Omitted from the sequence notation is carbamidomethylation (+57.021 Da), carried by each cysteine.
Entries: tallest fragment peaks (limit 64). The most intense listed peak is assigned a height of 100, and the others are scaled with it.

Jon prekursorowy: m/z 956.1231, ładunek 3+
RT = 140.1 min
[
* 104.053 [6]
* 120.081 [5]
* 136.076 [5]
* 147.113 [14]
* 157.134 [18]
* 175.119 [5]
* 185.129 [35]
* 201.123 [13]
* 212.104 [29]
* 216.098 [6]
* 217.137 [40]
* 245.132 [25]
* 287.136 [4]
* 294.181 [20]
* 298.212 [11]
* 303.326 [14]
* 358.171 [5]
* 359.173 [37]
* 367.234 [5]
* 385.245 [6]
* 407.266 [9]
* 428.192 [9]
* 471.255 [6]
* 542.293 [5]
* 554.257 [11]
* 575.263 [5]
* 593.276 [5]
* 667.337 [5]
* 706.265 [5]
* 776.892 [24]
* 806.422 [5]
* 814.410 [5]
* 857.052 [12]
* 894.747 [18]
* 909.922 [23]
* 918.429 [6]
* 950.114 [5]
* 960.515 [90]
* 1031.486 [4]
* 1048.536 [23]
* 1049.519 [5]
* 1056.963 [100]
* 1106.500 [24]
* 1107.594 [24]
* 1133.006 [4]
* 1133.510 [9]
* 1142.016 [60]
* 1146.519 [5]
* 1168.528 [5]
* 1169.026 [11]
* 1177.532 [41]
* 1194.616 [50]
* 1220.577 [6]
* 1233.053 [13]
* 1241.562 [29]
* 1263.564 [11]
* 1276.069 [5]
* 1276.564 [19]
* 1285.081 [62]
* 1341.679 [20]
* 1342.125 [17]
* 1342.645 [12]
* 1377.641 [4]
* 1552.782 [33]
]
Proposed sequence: LAISQAAVPFIYGNYGDQNAMASGITR and a calcium ion in place of two protons (+37.947 Da), position not fixed by the fragments
Certainty: doubtful, 35%
Runners-up: LAISQAAVPFIYGNYGDQNAMASGLTR + a calcium ion in place of two protons (+37.947 Da) (site open) [doubtful, 5%]
Neutral mass: 2865.347 Da
Annotated peaks for the leading candidate:
immonium M 104.053
immonium F 120.081
immonium Y 136.076
a2 157.134
y1 175.119
b2 185.129
IS internal 201.123
SQ internal 216.098
SQA internal 287.136
b3 298.212
SQAA internal 358.171
b4-H2O 367.234
b4 385.245
y8 806.422
y24(3+) 857.052
y25(3+) 894.747
y26(3+) 918.429
parent-H2O(3+) 950.114
y19(2+) 1056.963
y20(2+) 1106.500
y21-H2O(2+) 1133.006
y21-NH3(2+) 1133.510
y21(2+) 1142.016
y22-H2O(2+) 1168.528
y22-NH3(2+) 1169.026
y22(2+) 1177.532
y23-NH3(2+) 1233.053
y23(2+) 1241.562
y24-H2O(2+) 1276.069
y24-NH3(2+) 1276.564
y24(2+) 1285.081

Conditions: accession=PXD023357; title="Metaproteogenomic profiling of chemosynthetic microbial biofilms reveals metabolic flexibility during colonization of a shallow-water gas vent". Sample conditions: organism: microbial mat metagenome (Epsilon- and Gammaproteobacteria); material: filamentous microbial biofilm; setting: shallow-water marine gas vent, about 3 m depth; extract: total protein, Laemmli buffer and urea, in-gel trypsin digest; method: label-free nanoLC-MS/MS, C18, Q Exactive HF, data-dependent acquisition. The peptides come from proteins digested with trypsin.